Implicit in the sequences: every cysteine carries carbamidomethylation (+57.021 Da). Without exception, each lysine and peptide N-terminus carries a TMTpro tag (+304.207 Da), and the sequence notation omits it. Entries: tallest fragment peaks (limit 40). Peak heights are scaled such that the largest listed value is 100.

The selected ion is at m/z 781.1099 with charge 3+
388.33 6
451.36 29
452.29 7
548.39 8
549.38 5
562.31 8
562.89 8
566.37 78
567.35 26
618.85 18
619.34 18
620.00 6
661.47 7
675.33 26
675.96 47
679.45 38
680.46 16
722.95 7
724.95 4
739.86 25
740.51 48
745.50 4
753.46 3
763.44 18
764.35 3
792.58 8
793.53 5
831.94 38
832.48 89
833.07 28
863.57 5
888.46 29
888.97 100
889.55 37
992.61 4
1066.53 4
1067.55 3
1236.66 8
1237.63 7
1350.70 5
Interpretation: AFDLDAEGLIEALIDK
Confidence: 99%
PTMs: only the fixed ones
Molecular formula: C94[13C]14H175N19[15N]4O33
Monoisotopic mass: 2340.3074 Da
Mass error: +0.2 ppm
Bonds covered: 9 of 15
Protein match: NYN domain-containing protein (KY5_5271, A0A291QF01)
Position in protein: 61-76
Measured neutral mass: 2340.308 Da
Peak annotations:
451.36 y1
566.37 y2
679.45 y3
792.58 y4
863.57 y5
992.61 y6
1066.53 b7
562.31 b8 2+
1236.66 b9
618.85 b9 2+
675.33 b10 2+
739.86 b11 2+
831.94 b13 2+
888.97 b14 2+
548.39 y2-H2O
661.47 y3-H2O
452.29 y1 isotope
567.35 y2 isotope
680.46 y3 isotope
1067.55 b7 isotope
1237.63 b9 isotope

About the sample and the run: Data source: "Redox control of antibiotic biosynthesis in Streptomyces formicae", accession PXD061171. This one is from Streptomyces formicae. Sample conditions: material: whole-cell biomass; medium: SFM agar; time: 5 days growth. Protein digestion was performed with trypsin. MS2 spectra: CID, acquired on Orbitrap Eclipse. Low-resolution MS/MS; allow 0.5 m/z on fragment masses.